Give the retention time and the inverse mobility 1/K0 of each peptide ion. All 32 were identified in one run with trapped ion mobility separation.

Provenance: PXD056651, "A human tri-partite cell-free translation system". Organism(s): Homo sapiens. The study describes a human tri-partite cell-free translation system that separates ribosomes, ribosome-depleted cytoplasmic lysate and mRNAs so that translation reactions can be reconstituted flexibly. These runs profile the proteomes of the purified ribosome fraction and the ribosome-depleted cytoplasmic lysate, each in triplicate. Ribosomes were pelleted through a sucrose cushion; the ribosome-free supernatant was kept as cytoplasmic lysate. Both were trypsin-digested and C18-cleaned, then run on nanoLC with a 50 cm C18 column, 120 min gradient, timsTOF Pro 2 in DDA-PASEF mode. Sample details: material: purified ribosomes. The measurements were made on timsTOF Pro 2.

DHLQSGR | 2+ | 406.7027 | 7.1 min | 0.741
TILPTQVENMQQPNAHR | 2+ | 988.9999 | 54.3 min | 1.183
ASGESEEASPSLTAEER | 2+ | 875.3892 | 31.0 min | 1.046
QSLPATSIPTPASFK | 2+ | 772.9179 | 74.5 min | 1.024
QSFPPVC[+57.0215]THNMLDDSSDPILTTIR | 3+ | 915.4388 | 89.6 min | 0.984
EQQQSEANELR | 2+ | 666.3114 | 15.6 min | 0.924
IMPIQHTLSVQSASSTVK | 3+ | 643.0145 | 56.2 min | 0.913
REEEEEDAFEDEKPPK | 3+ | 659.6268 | 26.9 min | 0.911
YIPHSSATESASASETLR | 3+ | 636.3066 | 32.5 min | 0.864
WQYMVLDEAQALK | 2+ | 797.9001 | 85.3 min | 1.053
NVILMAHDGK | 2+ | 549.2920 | 30.3 min | 0.869
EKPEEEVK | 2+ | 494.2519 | 9.1 min | 0.817
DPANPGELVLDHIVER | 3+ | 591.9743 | 87.6 min | 0.875
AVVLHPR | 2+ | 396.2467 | 15.5 min | 0.762
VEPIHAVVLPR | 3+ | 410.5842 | 55.5 min | 0.820
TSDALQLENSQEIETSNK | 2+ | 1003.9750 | 50.5 min | 1.139
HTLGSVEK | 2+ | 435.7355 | 10.4 min | 0.787
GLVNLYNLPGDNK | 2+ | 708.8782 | 74.6 min | 0.979
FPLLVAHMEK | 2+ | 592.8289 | 64.5 min | 0.947
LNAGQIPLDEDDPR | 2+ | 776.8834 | 57.6 min | 1.037
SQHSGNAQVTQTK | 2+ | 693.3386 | 8.8 min | 0.950
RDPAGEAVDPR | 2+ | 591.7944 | 15.3 min | 0.903
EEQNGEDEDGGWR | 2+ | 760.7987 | 21.0 min | 0.956
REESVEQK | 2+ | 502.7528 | 7.8 min | 0.809
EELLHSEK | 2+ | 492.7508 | 15.0 min | 0.847
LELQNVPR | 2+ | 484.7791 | 43.4 min | 0.859
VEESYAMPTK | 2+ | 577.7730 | 32.2 min | 0.875
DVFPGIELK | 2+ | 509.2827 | 81.8 min | 0.822
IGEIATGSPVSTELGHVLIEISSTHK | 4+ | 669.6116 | 100.6 min | 0.913
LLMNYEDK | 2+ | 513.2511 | 41.6 min | 0.850
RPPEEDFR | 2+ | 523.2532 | 17.0 min | 0.845
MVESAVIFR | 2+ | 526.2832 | 61.3 min | 0.879